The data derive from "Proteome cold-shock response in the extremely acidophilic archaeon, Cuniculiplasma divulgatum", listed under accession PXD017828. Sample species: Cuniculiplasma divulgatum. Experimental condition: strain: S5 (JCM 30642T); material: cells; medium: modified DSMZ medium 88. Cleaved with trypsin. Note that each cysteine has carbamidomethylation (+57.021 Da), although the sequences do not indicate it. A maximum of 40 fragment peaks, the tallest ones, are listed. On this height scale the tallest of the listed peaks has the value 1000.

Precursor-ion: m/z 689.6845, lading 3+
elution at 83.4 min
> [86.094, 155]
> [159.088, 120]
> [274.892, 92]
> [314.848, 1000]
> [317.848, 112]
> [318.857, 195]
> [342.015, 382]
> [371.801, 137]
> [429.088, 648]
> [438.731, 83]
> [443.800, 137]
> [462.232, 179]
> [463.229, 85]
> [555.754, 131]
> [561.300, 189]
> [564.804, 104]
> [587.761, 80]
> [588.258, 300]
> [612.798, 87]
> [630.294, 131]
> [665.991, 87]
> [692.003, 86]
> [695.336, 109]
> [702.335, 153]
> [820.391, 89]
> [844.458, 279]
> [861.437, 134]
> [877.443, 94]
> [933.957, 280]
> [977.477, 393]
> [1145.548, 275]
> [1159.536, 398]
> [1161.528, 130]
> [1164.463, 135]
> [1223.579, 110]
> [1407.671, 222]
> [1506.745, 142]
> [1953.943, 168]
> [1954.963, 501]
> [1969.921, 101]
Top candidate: ISNITDVLSELPSVVWEK, carrying a potassium ion in place of a proton (+37.956 Da) at an undetermined site
Certainty: 40%
Ions assigned:
86.094,immonium L/I
159.088,immonium W
462.232,y3
561.300,y4
820.391,y14²⁺
844.458,y7
933.957,y16²⁺
977.477,y17²⁺
1223.579,b11
1407.671,b13
1506.745,b14
1953.943,y17